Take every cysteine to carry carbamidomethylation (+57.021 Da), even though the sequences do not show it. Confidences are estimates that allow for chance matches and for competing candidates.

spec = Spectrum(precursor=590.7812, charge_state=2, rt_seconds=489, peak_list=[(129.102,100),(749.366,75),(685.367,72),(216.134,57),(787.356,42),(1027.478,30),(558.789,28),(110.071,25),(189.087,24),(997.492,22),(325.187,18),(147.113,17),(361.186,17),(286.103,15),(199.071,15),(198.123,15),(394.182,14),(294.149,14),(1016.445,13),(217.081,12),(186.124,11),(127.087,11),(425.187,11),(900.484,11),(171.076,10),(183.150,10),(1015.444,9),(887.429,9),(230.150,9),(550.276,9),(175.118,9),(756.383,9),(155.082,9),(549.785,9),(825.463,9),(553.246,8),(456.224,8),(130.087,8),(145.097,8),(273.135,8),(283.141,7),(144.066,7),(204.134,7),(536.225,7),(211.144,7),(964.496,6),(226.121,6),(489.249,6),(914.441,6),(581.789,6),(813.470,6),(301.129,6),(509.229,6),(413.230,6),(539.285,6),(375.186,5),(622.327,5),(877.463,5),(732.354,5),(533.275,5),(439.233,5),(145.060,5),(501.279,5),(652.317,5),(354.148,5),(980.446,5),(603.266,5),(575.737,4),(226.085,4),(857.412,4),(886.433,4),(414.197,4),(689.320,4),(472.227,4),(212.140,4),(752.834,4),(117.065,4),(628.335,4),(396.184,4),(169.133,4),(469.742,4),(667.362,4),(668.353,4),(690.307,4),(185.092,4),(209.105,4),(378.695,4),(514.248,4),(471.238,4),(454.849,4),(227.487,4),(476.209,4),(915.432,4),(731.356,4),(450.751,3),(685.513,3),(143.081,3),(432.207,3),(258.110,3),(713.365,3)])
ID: DTSKPVQMM[Oxidation]K 90%
Mods: oxidation on M9
Share of listed intensity explained: 49%
Backbone bonds with an ion: 9 of 9
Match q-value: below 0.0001
Neutral mass: 1179.548 Da
Ions assigned:
| m/z | ion |
|---|---|
| 129.102 | y1-18 |
| 749.366 | y6 |
| 685.367 | y6-64 |
| 558.789 | precursor-64^2+ |
| 189.087 | a2 |
| 325.187 | internal PVQ |
| 147.113 | y1 |
| 286.103 | b3-18 |
| 199.071 | b2-18 |
| 294.149 | y2 |
| 1016.445 | b9-18 |
| 217.081 | b2 |
| 425.187 | y3 |
| 887.429 | b8 |
| 230.150 | y2-64 |
| 756.383 | b7 |
| 553.246 | y4 |
| 456.224 | internal PVQM |
| 130.087 | y1-17 |
| 536.225 | y4-17 |
| 964.496 | y8 |
| 489.249 | y4-64 |
| 581.789 | precursor-18^2+ |
| 509.229 | b9-17^2+ |
| 375.186 | y6^2+ |
| 877.463 | y7 |
| 533.275 | y9^2+ |
| 439.233 | y7^2+ |
| 652.317 | y5 |
| 414.197 | b4-18 |
| 628.335 | b6 |
| 378.695 | b7^2+ |
| 432.207 | b4 |

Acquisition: Derived from Bos taurus. Experimental condition: strain: Holstein; material: rumen epithelium. enzyme=trypsin. The mass spectrometer used was Q Exactive HF, with HCD as the fragmentation method.